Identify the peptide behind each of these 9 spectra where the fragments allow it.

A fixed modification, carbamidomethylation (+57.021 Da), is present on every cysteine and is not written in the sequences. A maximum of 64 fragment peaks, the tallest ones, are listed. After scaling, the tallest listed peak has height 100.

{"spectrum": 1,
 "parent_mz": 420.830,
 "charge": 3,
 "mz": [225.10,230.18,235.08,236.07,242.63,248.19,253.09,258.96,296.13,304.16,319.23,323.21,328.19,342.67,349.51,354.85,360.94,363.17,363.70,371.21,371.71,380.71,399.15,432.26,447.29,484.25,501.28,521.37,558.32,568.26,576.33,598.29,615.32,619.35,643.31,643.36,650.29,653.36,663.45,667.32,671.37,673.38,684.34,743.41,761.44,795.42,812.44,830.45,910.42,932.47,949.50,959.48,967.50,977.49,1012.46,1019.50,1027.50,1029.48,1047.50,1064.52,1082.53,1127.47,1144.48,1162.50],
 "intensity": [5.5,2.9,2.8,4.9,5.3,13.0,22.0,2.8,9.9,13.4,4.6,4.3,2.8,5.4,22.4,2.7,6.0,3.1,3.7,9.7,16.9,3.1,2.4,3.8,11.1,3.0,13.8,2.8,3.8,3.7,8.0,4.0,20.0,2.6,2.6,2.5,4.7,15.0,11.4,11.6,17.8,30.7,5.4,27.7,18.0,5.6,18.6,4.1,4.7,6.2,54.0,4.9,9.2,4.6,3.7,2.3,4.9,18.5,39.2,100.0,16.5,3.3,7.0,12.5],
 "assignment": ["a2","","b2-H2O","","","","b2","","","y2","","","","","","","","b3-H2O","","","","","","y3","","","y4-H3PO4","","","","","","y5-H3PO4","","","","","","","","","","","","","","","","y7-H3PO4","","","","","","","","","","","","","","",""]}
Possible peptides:
1) DHKS(+79.97)NS(+79.97)KER, probability 0.90
Modifications: phosphorylation on S4 and phosphorylation on S6 | Monoisotopic mass: 1259.4697 Da | Share of listed intensity explained: 12% | Protein: Peptidyl-prolyl cis-trans isomerase G (PPIG, Q13427)

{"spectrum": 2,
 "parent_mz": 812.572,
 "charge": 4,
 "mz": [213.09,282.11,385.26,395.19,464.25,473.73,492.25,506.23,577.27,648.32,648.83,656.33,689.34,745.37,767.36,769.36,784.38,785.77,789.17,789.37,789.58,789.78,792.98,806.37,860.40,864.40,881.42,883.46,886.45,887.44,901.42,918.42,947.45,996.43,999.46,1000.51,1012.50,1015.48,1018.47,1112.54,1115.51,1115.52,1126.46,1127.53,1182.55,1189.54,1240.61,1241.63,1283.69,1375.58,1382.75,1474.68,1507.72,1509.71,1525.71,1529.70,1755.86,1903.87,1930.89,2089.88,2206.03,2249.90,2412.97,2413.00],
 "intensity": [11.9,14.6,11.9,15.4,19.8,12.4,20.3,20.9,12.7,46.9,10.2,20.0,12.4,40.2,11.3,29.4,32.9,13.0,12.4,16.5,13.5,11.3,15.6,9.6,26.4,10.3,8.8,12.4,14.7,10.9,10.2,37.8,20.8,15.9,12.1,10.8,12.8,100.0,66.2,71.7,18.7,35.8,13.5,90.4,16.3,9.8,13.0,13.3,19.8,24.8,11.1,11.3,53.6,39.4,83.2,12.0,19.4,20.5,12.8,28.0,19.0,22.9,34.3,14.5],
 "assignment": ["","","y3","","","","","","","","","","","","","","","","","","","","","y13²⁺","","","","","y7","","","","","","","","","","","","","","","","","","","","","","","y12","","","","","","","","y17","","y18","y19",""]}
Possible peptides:
1) ELS(+79.97)PDAAAYCCSACHGDETWSYNHPIR, probability 0.80
2) ELSPDAAAY(+79.97)CCSACHGDETWSYNHPIR, probability 0.05
3) anything else, probability 0.15
Positional isomers that this scan does not fully resolve.
Protein: NAD kinase (NADK, O95544)

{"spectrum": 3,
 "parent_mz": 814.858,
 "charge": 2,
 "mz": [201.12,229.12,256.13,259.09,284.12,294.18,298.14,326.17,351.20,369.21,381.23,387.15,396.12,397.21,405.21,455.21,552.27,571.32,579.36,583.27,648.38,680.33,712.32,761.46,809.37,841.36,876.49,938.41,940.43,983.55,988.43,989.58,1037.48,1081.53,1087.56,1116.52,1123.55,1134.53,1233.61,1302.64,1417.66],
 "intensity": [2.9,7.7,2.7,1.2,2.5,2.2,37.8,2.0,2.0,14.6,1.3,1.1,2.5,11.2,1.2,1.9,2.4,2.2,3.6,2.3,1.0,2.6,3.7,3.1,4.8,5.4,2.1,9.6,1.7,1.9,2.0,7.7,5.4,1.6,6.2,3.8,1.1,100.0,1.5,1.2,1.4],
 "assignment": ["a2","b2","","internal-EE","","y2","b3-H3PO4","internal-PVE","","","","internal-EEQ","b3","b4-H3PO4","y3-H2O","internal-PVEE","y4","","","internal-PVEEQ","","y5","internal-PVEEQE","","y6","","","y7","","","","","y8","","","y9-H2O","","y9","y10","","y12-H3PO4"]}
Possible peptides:
1) LDS(+79.97)VPVEEQEEFK, probability 0.99
Modifications: phosphorylation on S3 | Monoisotopic mass: 1627.7018 Da | Share of listed intensity explained: 77% | Protein: Kinetochore protein Nuf2 (NUF2, Q9BZD4)

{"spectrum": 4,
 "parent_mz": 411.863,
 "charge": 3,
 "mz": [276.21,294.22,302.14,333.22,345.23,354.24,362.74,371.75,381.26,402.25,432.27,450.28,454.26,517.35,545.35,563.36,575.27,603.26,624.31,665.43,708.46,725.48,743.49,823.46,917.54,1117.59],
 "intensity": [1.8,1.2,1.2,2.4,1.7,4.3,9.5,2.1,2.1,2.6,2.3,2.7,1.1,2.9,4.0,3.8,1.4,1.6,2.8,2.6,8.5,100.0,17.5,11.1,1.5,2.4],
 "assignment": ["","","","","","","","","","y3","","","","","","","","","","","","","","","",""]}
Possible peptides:
1) EHRS(+79.97)ELNLR, probability 0.60
2) anything else, probability 0.40

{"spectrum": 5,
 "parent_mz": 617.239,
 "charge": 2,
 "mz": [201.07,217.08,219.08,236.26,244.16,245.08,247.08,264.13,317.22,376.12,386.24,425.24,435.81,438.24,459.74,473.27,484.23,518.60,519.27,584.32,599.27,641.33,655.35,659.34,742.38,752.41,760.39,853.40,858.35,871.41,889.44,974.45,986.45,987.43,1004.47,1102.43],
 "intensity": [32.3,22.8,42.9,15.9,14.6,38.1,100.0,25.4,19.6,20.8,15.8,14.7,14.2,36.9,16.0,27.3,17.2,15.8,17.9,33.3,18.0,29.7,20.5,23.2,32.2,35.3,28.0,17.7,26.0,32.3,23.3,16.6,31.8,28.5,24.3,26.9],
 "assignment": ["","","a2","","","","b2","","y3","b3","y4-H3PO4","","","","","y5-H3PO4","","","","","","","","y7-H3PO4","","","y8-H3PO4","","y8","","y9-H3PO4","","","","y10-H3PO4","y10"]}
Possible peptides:
1) MDETDASS(+79.97)AVK, probability 0.80
2) MDETDAS(+79.97)SAVK, probability 0.20
Positional isomers that this scan does not fully resolve.
Protein: TAR DNA-binding protein 43 (TARDBP, Q13148)

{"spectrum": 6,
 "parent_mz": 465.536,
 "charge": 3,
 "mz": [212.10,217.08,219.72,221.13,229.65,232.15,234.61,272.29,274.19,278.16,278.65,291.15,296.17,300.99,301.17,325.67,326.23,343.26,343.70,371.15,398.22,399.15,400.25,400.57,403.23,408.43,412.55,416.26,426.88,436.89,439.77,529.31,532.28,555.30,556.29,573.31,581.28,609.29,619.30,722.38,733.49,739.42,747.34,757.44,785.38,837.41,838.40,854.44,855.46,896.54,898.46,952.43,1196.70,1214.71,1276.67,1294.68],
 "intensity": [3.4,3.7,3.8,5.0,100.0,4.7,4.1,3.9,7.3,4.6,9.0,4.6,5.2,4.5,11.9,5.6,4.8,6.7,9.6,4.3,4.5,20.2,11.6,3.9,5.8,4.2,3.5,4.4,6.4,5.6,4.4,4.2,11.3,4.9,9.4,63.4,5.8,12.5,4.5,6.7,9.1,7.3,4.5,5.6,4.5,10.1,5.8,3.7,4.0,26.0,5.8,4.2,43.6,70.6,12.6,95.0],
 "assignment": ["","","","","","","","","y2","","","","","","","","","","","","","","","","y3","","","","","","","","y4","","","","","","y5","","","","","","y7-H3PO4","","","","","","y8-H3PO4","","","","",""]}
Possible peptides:
1) SSSHLS(+79.97)PSEEVR, probability 0.85
2) anything else, probability 0.15
Modifications: phosphorylation on S6 | Monoisotopic mass: 1393.5875 Da | Share of listed intensity explained: 5% | Protein: Protein TASOR 2 (TASOR2, Q5VWN6)

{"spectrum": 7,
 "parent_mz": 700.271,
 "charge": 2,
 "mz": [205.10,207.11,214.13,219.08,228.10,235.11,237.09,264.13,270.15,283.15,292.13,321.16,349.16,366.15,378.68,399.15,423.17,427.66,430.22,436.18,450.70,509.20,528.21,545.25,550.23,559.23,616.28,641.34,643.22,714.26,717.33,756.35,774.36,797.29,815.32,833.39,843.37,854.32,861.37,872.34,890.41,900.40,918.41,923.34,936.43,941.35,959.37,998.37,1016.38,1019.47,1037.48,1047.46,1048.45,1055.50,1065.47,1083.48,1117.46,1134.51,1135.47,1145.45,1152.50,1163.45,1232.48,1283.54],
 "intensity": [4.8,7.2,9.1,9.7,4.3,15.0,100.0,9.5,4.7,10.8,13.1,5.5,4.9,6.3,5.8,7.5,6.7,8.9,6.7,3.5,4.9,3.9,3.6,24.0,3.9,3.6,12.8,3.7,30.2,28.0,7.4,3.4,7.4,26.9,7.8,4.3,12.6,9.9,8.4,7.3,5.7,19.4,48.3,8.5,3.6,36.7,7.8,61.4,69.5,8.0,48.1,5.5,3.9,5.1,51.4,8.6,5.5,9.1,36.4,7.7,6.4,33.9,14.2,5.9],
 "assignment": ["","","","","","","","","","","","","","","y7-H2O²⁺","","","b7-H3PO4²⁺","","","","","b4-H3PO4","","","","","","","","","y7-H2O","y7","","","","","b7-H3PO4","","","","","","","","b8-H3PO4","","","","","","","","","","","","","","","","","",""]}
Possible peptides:
1) HFCT(+79.97)NPDSVDK, probability 0.60
2) HFCTNPDS(+79.97)VDK, probability 0.30
Positional isomers that this scan does not fully resolve.
Protein: Ferroxidase HEPHL1 (HEPHL1, Q6MZM0)

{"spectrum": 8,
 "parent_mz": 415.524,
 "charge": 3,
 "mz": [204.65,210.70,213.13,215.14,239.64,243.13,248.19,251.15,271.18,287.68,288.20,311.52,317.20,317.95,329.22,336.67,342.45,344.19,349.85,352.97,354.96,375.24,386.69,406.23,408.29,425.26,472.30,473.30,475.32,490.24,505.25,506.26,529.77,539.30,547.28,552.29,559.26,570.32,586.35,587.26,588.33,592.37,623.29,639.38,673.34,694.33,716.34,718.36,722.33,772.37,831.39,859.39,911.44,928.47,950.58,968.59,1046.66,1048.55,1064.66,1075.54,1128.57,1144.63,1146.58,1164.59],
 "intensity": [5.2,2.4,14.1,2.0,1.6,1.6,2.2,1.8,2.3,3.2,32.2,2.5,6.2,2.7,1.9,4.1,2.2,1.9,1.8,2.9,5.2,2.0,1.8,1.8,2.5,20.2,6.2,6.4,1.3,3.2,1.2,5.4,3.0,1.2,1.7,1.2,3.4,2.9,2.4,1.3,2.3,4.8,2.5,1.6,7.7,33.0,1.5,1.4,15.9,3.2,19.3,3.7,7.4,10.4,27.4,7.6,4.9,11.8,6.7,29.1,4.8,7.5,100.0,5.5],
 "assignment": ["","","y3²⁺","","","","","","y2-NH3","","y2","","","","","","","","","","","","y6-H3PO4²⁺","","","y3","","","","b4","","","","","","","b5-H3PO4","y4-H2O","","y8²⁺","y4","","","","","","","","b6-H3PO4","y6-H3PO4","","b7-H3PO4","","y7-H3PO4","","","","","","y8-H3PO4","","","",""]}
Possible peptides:
1) AFRDS(+79.97)YHLR, probability 0.99
Modifications: phosphorylation on S5 | Monoisotopic mass: 1243.5499 Da | Share of listed intensity explained: 30% | Protein: Vascular endothelial zinc finger 1 (VEZF1, Q14119)

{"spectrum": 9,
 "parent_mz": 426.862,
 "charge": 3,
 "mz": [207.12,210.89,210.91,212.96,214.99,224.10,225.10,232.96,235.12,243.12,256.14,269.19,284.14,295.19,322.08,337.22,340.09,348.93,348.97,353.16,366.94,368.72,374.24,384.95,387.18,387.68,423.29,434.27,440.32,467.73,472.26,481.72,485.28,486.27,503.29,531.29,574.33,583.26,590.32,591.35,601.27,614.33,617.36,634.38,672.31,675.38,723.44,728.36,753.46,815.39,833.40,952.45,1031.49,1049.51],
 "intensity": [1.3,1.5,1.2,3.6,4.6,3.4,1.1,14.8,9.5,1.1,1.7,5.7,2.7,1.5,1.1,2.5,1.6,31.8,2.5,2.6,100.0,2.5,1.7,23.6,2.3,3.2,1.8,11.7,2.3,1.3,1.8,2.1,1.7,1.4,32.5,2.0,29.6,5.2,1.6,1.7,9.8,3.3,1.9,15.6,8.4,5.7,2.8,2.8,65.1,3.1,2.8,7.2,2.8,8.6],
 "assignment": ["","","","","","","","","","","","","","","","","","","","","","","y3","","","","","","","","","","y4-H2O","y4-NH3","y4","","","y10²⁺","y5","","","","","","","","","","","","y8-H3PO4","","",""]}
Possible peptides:
1) LPHSS(+79.97)SSENIK, probability 0.35
2) LPHS(+79.97)SSSENIK, probability 0.30
3) LPHSSS(+79.97)SENIK, probability 0.20
Positional isomers that this scan does not fully resolve.
Protein: Protein phosphatase Slingshot homolog 2 (SSH2, Q76I76)

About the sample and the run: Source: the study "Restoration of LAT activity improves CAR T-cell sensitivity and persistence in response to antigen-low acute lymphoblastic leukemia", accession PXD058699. The material is from Homo sapiens. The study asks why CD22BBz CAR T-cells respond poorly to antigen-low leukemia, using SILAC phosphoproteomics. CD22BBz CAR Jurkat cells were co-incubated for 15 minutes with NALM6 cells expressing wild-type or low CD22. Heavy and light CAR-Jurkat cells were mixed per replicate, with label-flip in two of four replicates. The protein sample was treated with trypsin for digestion. The measurements were made on Q Exactive HF-X. These are deconvoluted peaks, so an ion of higher charge, the precursor included, can appear at its 1+ m/z.